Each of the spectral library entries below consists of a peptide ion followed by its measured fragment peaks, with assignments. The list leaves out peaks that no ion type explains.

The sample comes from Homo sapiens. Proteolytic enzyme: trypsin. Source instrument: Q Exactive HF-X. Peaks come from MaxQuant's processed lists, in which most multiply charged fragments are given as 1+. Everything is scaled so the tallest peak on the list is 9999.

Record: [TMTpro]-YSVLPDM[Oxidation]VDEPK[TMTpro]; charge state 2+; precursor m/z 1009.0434
pk 305.214 2976 "intact tag"
pk 440.284 1234 "a1+"
pk 451.321 3756 "y1+"
pk 468.279 3253 "b1+"
pk 537.301 671 "b2-H2O+"
pk 548.374 9999 "y2+"
pk 555.311 4208 "b2+"
pk 626.386 1899 "a3+"
pk 636.371 1321 "b3-H2O+"
pk 654.379 6672 "b3+"
pk 659.407 2410 "y3-H2O+"
pk 677.416 2061 "y3+"
pk 739.470 599 "a4+"
pk 767.464 7493 "b4+"
pk 792.444 1313 "y4+"
pk 974.548 1090 "y6-CH4SO+"
pk 979.544 646 "b6+"
pk 980.546 699 "b6+ iso1"
pk 1186.631 3741 "y8-CH4SO+"
pk 1250.626 966 "y8+"
pk 1276.676 963 "b9-CH4SO+"
pk 1299.711 636 "y9-CH4SO+"
pk 1405.721 806 "b10-CH4SO+"
Confidence: 99%